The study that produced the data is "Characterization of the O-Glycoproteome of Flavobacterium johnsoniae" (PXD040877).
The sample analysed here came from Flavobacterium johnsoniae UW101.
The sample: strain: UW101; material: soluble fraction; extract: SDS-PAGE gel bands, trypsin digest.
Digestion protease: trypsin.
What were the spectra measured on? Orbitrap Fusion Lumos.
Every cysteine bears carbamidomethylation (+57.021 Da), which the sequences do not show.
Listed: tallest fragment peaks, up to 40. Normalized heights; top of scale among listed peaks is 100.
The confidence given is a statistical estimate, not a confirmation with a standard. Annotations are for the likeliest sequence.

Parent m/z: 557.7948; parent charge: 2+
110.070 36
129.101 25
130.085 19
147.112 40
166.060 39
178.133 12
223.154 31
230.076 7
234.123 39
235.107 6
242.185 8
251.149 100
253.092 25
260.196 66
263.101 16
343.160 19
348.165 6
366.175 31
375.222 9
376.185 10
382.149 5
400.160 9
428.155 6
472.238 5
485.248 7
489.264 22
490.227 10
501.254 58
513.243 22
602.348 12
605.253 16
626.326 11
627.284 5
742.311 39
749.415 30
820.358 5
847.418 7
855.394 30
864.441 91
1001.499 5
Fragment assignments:
147.112 → y1 +K
260.196 → y2 +L
375.222 → y3 +D
489.264 → y4 +N
602.348 → y5 +I
749.415 → y6 +F
864.441 → y7 +D
1001.499 → y8 +H
501.254 → y8^2
251.149 → b2 +LH
366.175 → b3 +D
513.243 → b4 +F
626.326 → b5 +I
855.394 → b7 +ND
129.101 → y1-H2O
130.085 → y1-NH3
242.185 → y2-H2O
472.238 → y4-NH3
847.418 → y7-NH3
348.165 → b3-H2O
223.154 → a2
485.248 → a4
230.076 → int ND
235.107 → int DF-CO
253.092 → int HD
263.101 → int DF
343.160 → int IND
376.185 → int DFI
400.160 → int HDF
490.227 → int DFIN
110.070 → imm. H
Suggested sequence: LHDFINDLK [high, 99%]
Modified residues: none; Formula: C51H79N13O15; Monoisotopic mass: 1113.5819 Da; Explained intensity: 82%; Bond coverage: 8 of 8; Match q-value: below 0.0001; Protein match: HAD-superfamily hydrolase, subfamily IA, variant 3 (Fjoh_0350, A5FN28); Protein positions: 67-75; Organism: Flavobacterium johnsoniae; Neutral mass: 1113.575 Da; Residues whose order the peaks leave open: none